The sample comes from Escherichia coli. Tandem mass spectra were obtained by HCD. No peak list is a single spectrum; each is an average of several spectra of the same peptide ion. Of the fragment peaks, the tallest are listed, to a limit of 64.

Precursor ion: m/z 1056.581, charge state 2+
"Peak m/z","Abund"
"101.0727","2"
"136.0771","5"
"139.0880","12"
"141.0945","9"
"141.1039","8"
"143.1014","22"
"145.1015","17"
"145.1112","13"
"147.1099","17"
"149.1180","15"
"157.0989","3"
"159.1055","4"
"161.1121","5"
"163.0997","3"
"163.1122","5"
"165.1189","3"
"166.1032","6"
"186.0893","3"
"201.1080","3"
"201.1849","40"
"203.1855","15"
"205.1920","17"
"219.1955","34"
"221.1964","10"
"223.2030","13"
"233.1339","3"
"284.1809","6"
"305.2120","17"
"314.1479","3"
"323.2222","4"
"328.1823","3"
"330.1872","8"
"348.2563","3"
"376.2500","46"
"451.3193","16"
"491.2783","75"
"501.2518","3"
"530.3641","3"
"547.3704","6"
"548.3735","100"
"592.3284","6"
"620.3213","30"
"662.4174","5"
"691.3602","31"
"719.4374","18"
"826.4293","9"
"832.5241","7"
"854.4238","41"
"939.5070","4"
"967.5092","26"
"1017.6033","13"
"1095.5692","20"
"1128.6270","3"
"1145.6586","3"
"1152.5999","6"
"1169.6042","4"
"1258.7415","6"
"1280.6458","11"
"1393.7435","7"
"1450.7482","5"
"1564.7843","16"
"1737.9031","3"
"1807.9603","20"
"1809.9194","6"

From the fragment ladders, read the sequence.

The 2+ precursor ion, m/z 1056.581, has neutral mass 2111.147 Da.

y-ion ladder, read starting at the C-terminus, from H2O plus a proton (19.018):
y1 451.3193: +432.3015 = K(+304.21)
y2 548.3735: +97.0542 = P
y3 662.4174: +114.0439 = N
y4 719.4374: +57.0200 = G
y5 832.5241: +113.0867 = L/I
y7 1017.6033: +185.0792 = perhaps A + N, or G + Q (order unknown)
y8 1145.6586: +128.0553 = Q
y9 1258.7415: +113.0829 = L/I
Final y -> MH+: 853.41 = an unresolved gap

b ions: N-terminus first, starting mass one proton (1.007):
b1 376.2500: +375.2427 = A with the terminal +304.21
b2 491.2783: +115.0283 = a mass that would fit D
b3 620.3213: +129.0430 = E
b4 691.3602: +71.0389 = A
b5 854.4238: +163.0636 = Y
b6 967.5092: +113.0854 = L/I
b7 1095.5692: +128.0600 = Q
b8 1152.5999: +57.0307 = G
b9 1280.6458: +128.0459 = Q
b10 1393.7435: +113.0977 = L/I
b11 1450.7482: +57.0047 = G
b12 1564.7843: +114.0361 = N
How far from the last b ion to MH+ minus water? 529.36 = perhaps K(+304.21) + P (order unknown)

Combined: [iTRAQ8plex]-A[115.0283]EAYLQGQLGNPK[iTRAQ8plex]. These steps give only the mass of each gap. L = Leu or Ile.

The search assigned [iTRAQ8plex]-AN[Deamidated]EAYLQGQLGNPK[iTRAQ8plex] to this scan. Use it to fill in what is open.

115.0283 = N[Deamidated] (calculated 115.027)
Peptide mass: 2111.147 Da (calculated).

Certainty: 99%
Annotation:
  451.3193 y1
  548.3735 y2
  662.4174 y3
  719.4374 y4
  832.5241 y5
  1017.6033 y7
  1145.6586 y8
  1258.7415 y9
  376.2500 b1
  491.2783 b2
  620.3213 b3
  691.3602 b4
  854.4238 b5
  967.5092 b6
  1095.5692 b7
  1152.5999 b8
  1280.6458 b9
  1393.7435 b10
  1450.7482 b11
  1564.7843 b12
  530.3641 y2-H2O
  1128.6270 y8-NH3
  348.2563 a1
  592.3284 a3
  826.4293 a5
  939.5070 a6
  186.0893 int. QG
  314.1479 int. QGQ
  101.0727 immonium Q
  136.0771 immonium Y
  305.2120 cleaved tag